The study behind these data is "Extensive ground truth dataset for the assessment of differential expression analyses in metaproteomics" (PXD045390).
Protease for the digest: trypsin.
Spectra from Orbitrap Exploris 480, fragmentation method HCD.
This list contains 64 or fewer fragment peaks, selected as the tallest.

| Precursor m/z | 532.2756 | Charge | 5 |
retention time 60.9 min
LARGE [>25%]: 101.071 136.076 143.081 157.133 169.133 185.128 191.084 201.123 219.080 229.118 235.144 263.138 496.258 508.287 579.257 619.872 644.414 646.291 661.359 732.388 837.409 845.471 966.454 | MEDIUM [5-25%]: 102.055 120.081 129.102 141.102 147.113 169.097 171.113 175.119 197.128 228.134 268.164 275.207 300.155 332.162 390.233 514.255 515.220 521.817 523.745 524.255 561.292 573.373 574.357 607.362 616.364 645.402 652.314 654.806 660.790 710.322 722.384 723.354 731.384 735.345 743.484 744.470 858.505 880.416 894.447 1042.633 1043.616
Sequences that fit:
- VYAGSNHPHEAQQPVALDVAALNKK | probable, 90%
Mods: none | Formula: C117H185N35O36 | Calculated monoisotopic mass: 2656.3721 Da | Error: -11.5 ppm | Explained intensity: 34% | Cleavages seen: 10 of 24 | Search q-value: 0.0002 | Protein match: Large ribosomal subunit protein uL13 (rplM, Q1MIP2) | Residues: 125-149 | Species: Rhizobium johnstonii | Neutral mass: 2656.342 Da
Assigned peaks: 136.076: imm Y, 235.144: a(2)+, 619.872: y(12)++, 263.138: b(2)+, 101.071: imm Q, 644.414: y(6)+, 646.291: b(12)++, 147.113: y(1)+, 858.505: y(8)+, 129.102: y(1)-H2O+, 710.322: b(13)++, 573.373: y(5)+, 521.817: y(10)++, 1042.633: y(10)+, 268.164: int(PVA), 275.207: y(2)+, 300.155: int(ALD), 102.055: imm E, 743.484: y(7)+
Likely also present: VEDDVGYLR/2 at m/z 533.26, with 175.119: y(1)+, 229.118: b(2)+, 508.287: y(4)+, 722.384: y(6)+, 837.409: y(7)+, 966.454: y(8)+